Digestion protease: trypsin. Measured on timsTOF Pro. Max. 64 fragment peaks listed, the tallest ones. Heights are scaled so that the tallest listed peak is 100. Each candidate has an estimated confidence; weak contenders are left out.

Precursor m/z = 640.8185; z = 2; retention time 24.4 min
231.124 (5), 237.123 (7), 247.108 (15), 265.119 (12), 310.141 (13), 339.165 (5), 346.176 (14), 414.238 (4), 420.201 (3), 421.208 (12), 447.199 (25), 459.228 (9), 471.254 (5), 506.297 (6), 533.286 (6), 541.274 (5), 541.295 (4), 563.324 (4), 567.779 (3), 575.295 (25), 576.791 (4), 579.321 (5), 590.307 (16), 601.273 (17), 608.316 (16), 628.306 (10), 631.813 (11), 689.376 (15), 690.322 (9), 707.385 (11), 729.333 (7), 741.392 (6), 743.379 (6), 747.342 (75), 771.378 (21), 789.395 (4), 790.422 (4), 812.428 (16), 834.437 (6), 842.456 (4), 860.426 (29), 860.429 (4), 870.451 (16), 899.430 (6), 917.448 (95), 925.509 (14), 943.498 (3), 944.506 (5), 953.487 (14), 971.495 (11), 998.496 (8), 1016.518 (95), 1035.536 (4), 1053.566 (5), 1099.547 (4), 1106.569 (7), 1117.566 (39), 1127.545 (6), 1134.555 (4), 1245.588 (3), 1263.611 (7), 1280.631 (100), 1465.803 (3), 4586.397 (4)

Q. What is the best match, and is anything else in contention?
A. {"YTVGLGDKHYQ": 0.99}

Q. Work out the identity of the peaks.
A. y(2) 310.141, y(3) 447.199, y(4) 575.295, y(5) 690.322, y(6) 747.342, y(7) 860.426, y(8) 917.448, y(8)++ 459.228, y(9) 1016.518, y(10) 1117.566, b(2) 265.119, b(4) 421.208, b(8) 834.437, b(9) 971.495, b(10) 1134.555, b(10)++ 567.779, y(6)-H2O 729.333, y(8)-H2O 899.430, y(10)-H2O 1099.547, b(2)-H2O 247.108, b(3)-H2O 346.176, b(9)-H2O 953.487, a(2) 237.123, a(9) 943.498, a(10) 1106.569, precursor-H2O++ 631.813, precursor 1280.631, int. LGDK 414.238

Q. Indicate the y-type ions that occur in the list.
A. y2, y3, y4, y5, y6, y7, y8, y9 and y10.

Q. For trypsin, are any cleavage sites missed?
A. Missed after K8; count 1.

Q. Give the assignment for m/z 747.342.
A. Ion y(6) is the peak at m/z 747.342: the last 6 residues (GDKHYQ), charge 1+.

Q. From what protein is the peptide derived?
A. Small ribosomal subunit protein uS5 (KXQ929_LOCUS33031, A0A819TJ89, Adineta steineri), residues 284 to 294 (not unique: other genes encoding it, 2).